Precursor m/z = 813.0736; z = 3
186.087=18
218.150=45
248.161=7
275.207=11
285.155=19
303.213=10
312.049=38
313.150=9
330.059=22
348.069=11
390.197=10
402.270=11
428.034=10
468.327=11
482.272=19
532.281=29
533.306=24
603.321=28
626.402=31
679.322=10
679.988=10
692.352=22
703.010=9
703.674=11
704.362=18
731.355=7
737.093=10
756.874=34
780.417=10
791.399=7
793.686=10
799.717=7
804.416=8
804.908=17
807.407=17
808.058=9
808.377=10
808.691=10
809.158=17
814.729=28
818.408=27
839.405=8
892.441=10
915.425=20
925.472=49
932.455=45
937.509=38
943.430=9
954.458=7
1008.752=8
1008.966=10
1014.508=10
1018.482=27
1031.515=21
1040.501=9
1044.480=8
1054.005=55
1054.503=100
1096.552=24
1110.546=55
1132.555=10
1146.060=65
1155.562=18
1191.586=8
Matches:
1. AGPTIVDRDEHPRETTMEALAK (good)
Theoretical neutral mass: 2436.2067 Da | Precursor mass error: -3.2 ppm | Matched intensity: 39% | Cleavages seen: 8 of 21 | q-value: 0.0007 | Measured neutral mass: 2436.199 Da | Stretches of unproven order: A1-D7, R8-D9, P12-E18
Ions assigned: 218.15 -> y2 | 402.27 -> y4 | 692.35 -> y12++ | 756.87 -> y13++ | 892.44 -> y15++ | 925.47 -> b9 | 1054.50 -> b10 | 1191.59 -> b11 | 1018.48 -> b18++ | 1054.01 -> b19++ | 1110.55 -> b20++ | 1146.06 -> b21++ | 1132.56 -> y10-NH3 | 807.41 -> p-NH3+++

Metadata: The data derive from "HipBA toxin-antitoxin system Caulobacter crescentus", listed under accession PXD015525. The specimen is from Caulobacter vibrioides NA1000. Recorded for this sample: strain: NA1000; material: cells; genotype: wild type; time: exponential phase; medium: PYE; extract: SCX fraction, IMAC phosphopeptide enrichment. Proteins were digested with trypsin. The peptide ions were fragmented by HCD; the mass spectrometer was Q Exactive.